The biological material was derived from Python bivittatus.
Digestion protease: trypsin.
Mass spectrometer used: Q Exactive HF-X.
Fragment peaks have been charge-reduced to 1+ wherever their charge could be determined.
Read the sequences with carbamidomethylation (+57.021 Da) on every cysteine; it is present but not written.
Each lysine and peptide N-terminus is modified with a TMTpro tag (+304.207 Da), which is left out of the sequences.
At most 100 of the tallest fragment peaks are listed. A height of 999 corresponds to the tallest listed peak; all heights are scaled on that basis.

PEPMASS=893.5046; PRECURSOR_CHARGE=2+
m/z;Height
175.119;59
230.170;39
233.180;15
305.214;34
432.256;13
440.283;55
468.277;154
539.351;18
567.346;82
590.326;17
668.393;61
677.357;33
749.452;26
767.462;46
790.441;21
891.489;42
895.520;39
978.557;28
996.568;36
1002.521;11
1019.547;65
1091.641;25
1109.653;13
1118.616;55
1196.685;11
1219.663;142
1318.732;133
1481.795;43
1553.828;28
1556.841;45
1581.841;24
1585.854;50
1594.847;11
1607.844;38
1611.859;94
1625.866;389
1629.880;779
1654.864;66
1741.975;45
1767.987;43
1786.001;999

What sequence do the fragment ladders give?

Precursor m/z = 893.5046, charge = 2+, neutral mass = 1784.995 Da.

y ions in order from the C-terminus, measured from water plus a proton (19.018):
y1 175.119: +156.101 = R
y? 432.256: +257.137 = maybe R + T; order not shown
y? 590.326: +158.070 = maybe A + S, or G + T; order not shown
y? 677.357: +87.031 = S
y? 790.441: +113.084 = L/I
y? 891.489: +101.048 = T
y? 1019.547: +128.058 = Q
y? 1118.616: +99.069 = V
y? 1219.663: +101.047 = T
y? 1318.732: +99.069 = V
Remainder from the last y ion to MH+: 467.27 = Y with the terminal +304.21

b series from the N-terminal end, starting value H+ (1.007):
b1 468.277: +467.270 = Y with the terminal +304.21
b2 567.346: +99.069 = V
b3 668.393: +101.047 = T
b4 767.462: +99.069 = V
b5 895.520: +128.058 = Q
b6 996.568: +101.048 = T
b7 1109.653: +113.085 = L/I
b8 1196.685: +87.032 = S

Sequence with mass gaps: YVTVQTLS[158.070 Da][257.137 Da]R. Leu and Ile weigh the same, so both are written L.

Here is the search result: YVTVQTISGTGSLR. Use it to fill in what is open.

- GT: calculated 158.069, observed 158.070
- GSL: calculated 257.138, observed 257.137
Total: 1784.996 Da calculated, 1784.995 Da from the precursor.

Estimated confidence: near certain
Assignments: 1786.001 -> p | 468.277 -> b(1) | 1219.663 -> y(12) | 1318.732 -> y(13) | 567.346 -> b(2) | 1019.547 -> y(10) | 668.393 -> b(3) | 175.119 -> y(1) | 1118.616 -> y(11) | 440.283 -> a(1) | 767.462 -> b(4) | 891.489 -> y(9) | 895.520 -> b(5) | 996.568 -> b(6) | 305.214 -> intact tag | 677.357 -> y(7) | 978.557 -> b(6)-H2O | 749.452 -> b(4)-H2O | 1091.641 -> b(7)-H2O | 790.441 -> y(8) | 539.351 -> a(2) | 590.326 -> y(6) | 432.256 -> y(4) | 1109.653 -> b(7) | 1002.521 -> y(10)-NH3 | 1196.685 -> b(8)